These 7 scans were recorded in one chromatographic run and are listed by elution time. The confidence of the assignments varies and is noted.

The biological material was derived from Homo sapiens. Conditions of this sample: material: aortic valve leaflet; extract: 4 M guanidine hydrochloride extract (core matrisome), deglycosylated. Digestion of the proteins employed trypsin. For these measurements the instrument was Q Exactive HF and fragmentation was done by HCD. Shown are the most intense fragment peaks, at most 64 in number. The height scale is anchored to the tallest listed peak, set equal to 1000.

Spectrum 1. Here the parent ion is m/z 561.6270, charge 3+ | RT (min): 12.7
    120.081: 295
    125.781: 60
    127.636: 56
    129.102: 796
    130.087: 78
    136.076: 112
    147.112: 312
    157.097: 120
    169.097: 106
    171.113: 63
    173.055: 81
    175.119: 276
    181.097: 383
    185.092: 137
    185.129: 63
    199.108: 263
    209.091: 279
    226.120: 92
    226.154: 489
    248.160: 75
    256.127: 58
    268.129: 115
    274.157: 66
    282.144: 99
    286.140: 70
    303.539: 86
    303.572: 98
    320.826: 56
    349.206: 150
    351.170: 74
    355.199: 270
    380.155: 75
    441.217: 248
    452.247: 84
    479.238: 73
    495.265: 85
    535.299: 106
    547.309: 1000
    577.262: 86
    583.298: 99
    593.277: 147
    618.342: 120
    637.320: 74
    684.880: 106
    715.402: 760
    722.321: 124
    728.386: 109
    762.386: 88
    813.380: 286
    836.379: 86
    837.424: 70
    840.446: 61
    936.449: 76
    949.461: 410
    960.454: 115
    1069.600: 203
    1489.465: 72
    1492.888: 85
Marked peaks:
y_1 +K: 147.112
y_2 +T: 248.160
y_3 +T: 349.206
y_5 +PT: 547.309
y_5++: 274.157
y_6 +A: 618.342
y_7 +P: 715.402
y_10 +PKE: 1069.600
y_10++: 535.299
y_13++ +PTT: 684.880
y_14++ +S: 728.386
y_1-H2O: 129.102
y_1-NH3: 130.087
b_2-H2O: 209.091
b_9-H2O: 949.461
a_2: 199.108
a_3: 286.140
int(PS-CO): 157.097
int(PA): 169.097
int(PS): 185.092
int(PK): 226.154
int(PSP): 282.144
int(PKE): 355.199
int(PKEP): 452.247
Sequences that fit: {"EPSPTTPKEPAPTTTK as its M+1 isotope": "confident"}
Chemical formula: C73H120N18O27; Source protein: Proteoglycan 4 (PRG4, Q92954); Protein positions: 513-528; Taxon: Homo sapiens; Measured neutral mass: 1681.859 Da (M+1 peak)

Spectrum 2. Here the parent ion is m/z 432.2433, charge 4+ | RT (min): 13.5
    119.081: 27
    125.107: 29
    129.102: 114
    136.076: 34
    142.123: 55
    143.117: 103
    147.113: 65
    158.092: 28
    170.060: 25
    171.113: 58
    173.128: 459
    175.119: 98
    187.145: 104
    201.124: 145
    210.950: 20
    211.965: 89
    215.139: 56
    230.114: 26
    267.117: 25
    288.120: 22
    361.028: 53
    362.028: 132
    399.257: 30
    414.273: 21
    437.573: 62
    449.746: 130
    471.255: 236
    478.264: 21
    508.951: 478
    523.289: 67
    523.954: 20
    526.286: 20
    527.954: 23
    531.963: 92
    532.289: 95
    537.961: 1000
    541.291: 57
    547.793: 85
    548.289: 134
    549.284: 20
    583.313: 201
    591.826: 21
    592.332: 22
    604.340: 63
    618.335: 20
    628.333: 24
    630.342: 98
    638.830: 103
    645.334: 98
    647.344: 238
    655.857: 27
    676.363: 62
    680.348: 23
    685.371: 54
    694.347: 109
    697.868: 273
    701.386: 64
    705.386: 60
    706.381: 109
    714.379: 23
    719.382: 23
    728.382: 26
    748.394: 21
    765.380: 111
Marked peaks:
y_1 +R: 175.119
y_6: 645.334
y_8++ +PR: 449.746
y_11++ +AGR: 591.826
y_12++ +Q: 655.857
y_12+++: 437.573
y_13++ +T: 706.381
y_13+++: 471.255
y_14+++ +L: 508.951
y_15+++ +S: 537.961
b_2 +LS: 201.124
y_1-NH3: 158.092
y_10-NH3++: 547.793
y_11-NH3++: 583.313
y_12-NH3++: 647.344
y_13-NH3++: 697.868
b_5-NH3: 526.286
a_2: 173.128
int(LT-CO): 187.145
int(LT): 215.139
int(TQ): 230.114
y_11++ iso1: 592.332
Sequences that fit: {"LSLTQAGRPRPTSQGR as its M+1 isotope": "confident"}
Chemical formula: C71H125N27O23; Source protein: Fibronectin type III domain-containing protein 1 (FNDC1, Q4ZHG4); Protein positions: 1033-1048; Taxon: Homo sapiens; Measured neutral mass: 1724.944 Da (M+1 peak)

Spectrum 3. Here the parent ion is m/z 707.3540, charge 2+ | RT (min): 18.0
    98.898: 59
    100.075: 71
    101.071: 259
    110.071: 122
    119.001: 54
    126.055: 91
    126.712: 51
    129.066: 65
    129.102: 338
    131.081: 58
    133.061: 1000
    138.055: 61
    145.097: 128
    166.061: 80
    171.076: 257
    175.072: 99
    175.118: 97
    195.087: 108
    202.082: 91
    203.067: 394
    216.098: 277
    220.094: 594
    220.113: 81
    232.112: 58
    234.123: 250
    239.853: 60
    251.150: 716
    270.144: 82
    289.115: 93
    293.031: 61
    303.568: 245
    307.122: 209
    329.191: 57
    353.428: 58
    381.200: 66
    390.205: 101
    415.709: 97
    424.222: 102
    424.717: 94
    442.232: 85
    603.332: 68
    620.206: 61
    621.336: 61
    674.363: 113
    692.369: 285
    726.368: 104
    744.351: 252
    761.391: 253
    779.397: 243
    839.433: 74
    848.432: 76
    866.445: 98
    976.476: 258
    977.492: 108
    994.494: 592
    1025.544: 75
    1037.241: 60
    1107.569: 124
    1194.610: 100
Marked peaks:
y_1 +N: 133.061
y_2 +S: 220.094
y_3 +S: 307.122
b_2 +LH: 251.150
b_6: 621.336
b_7 +A: 692.369
b_8 +S: 779.397
b_8++: 390.205
b_9 +S: 866.445
b_10 +Q: 994.494
b_11 +L: 1107.569
b_12 +S: 1194.610
y_2-H2O: 202.082
y_2-NH3: 203.067
y_3-H2O: 289.115
b_6-H2O: 603.332
b_7-H2O: 674.363
b_8-H2O: 761.391
b_8-H2O++: 381.200
b_9-H2O: 848.432
b_9-H2O++: 424.717
b_10-H2O: 976.476
int(SS): 175.072
int(SQ): 216.098
int(PTA): 270.144
int(PTATA): 442.232
imm. Q: 101.071
imm. H: 110.071
Sequences that fit: {"LHPTATASSQLSSN": "confident"}
Chemical formula: C58H96N18O23; Precursor mass error: +2.7 ppm; Source protein: Latent-transforming growth factor beta-binding protein 2 (LTBP2, Q14767); Protein positions: 300-313; Taxon: Homo sapiens; Measured neutral mass: 1412.693 Da; Cleavage: one end was not made by the enzyme

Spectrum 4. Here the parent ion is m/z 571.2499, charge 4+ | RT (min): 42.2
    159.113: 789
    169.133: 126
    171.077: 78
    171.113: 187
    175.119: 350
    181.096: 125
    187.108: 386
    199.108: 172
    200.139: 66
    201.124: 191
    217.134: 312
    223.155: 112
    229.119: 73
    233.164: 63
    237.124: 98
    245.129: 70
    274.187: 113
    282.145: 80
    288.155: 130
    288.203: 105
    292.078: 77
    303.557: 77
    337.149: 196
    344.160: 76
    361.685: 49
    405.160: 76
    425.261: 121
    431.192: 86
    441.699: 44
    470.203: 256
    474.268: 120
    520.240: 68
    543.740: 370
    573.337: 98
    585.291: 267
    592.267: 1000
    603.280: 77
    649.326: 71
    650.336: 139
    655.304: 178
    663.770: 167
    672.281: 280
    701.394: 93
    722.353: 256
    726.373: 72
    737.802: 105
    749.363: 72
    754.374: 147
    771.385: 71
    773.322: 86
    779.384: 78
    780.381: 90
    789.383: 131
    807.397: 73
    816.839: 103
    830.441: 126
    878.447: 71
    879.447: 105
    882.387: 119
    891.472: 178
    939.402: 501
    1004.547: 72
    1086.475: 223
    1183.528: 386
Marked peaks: no ion series assigned
Sequences that fit: unknown
Measured neutral mass: 2280.970 Da

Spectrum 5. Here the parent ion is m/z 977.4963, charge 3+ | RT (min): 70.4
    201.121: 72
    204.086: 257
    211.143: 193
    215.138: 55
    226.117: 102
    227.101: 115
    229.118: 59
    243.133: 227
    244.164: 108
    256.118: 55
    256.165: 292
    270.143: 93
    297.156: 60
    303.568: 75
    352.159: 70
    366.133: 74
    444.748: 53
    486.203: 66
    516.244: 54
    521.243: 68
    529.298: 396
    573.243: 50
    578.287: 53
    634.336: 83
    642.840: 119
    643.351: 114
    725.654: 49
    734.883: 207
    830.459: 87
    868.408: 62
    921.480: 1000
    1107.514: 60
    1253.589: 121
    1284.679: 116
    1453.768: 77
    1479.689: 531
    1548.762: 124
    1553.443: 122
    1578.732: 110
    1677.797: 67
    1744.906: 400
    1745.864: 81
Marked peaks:
y_2 +PK: 244.164
y_5 +PST: 529.298
y_8 +TSI: 830.459
y_12: 1284.679
y_12++: 642.840
b_2 +LE: 243.133
y_12-NH3++: 634.336
a_2: 215.138
Sequences that fit: {"LEIFTSPEMQPTTPAPQQTTSIPSTPK as its M+3 isotope": "tentative"}
Measured neutral mass: 2929.467 Da (M+3 peak)

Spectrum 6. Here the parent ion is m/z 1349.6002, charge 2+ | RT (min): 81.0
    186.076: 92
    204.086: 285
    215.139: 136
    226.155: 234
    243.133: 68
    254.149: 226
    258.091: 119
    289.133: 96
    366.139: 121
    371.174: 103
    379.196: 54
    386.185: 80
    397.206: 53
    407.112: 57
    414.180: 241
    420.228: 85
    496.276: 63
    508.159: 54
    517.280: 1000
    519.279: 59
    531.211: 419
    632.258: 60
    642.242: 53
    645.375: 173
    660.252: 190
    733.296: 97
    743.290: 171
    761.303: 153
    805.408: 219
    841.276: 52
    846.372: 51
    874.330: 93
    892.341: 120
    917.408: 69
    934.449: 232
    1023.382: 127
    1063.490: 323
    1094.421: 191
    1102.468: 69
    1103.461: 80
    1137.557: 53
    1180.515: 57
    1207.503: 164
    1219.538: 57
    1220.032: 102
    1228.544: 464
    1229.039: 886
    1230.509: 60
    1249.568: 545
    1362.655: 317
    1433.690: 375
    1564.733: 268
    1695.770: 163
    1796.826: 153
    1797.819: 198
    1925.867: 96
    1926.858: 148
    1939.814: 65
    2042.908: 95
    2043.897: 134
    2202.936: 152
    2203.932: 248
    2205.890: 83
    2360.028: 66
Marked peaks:
y_3 +C[Carbamidomethyl]LK: 420.228
y_4 +P: 517.280
y_5 +K: 645.375
y_6 +C[Carbamidomethyl]: 805.408
y_7 +E: 934.449
y_8 +E: 1063.490
y_9 +W: 1249.568
y_10 +L: 1362.655
y_11 +A: 1433.690
y_12 +M: 1564.733
y_13 +M: 1695.770
y_14 +T: 1796.826
y_15 +E: 1925.867
b_2 +EL: 243.133
b_4 +PG: 397.206
b_5 +V: 496.276
b_4-H2O: 379.196
a_2: 215.139
int(PGV): 254.149
int(PC[Carbamidomethyl]L): 371.174
int(C[Carbamidomethyl]KP): 386.185
int(PGVC[Carbamidomethyl]): 414.180
y_14 iso1: 1797.819
y_15 iso1: 1926.858
Sequences that fit: {"ELPGVC[Carbamidomethyl]N[Deamidated]ETMMALWEEC[Carbamidomethyl]KPC[Carbamidomethyl]LK as its M+2 isotope": "fairly confident"}
Chemical formula: C114H182N28O37S5; Source protein: Clusterin (CLU, P10909); Protein positions: 97-118; Taxon: Homo sapiens; Measured neutral mass: 2697.186 Da (M+2 peak)

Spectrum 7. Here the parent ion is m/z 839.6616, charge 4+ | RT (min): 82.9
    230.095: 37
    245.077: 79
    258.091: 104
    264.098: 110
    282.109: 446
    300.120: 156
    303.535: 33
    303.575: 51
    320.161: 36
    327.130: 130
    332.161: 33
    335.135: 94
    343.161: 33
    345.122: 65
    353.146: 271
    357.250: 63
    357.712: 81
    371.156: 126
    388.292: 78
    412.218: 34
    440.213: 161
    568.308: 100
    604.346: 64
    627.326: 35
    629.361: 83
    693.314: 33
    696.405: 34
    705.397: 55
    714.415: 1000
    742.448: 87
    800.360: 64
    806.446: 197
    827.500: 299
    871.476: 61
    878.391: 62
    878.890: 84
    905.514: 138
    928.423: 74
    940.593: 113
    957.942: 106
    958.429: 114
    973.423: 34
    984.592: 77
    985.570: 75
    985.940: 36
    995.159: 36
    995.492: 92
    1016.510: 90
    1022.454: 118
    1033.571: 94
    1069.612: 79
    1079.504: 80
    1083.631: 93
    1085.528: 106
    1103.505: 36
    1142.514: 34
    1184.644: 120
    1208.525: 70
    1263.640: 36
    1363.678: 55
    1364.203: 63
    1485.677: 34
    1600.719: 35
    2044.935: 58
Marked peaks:
y_3 +LKK: 388.292
y_6 +PND: 714.415
y_6++: 357.712
y_7 +I: 827.500
y_8 +I: 940.593
y_9 +E: 1069.612
y_10 +D: 1184.644
y_22++: 1263.640
y_24++ +SL: 1363.678
y_26+++ +PC[Carbamidomethyl]: 995.159
b_3 +DPS: 300.120
b_4 +A: 371.156
b_16++: 878.391
y_6-H2O: 696.405
b_3-H2O: 282.109
b_4-H2O: 353.146
a_4: 343.161
int(PC[Carbamidomethyl]-CO): 230.095
int(DE): 245.077
int(PC[Carbamidomethyl]): 258.091
int(PND): 327.130
int(PC[Carbamidomethyl]S): 345.122
int(IPND): 440.213
int(PNDLK): 568.308
b_16++ iso1: 878.890
y_26+++ iso1: 995.492
Sequences that fit: {"DPSAPC[Carbamidomethyl]SLTDALDHFQVDSLDEIIPNDLKK as its M+2 isotope": "fairly confident"}
Chemical formula: C145H229N37O52S; Source protein: Fibronectin type III domain-containing protein 1 (FNDC1, Q4ZHG4); Protein positions: 1621-1650; Taxon: Homo sapiens; Measured neutral mass: 3354.617 Da (M+2 peak)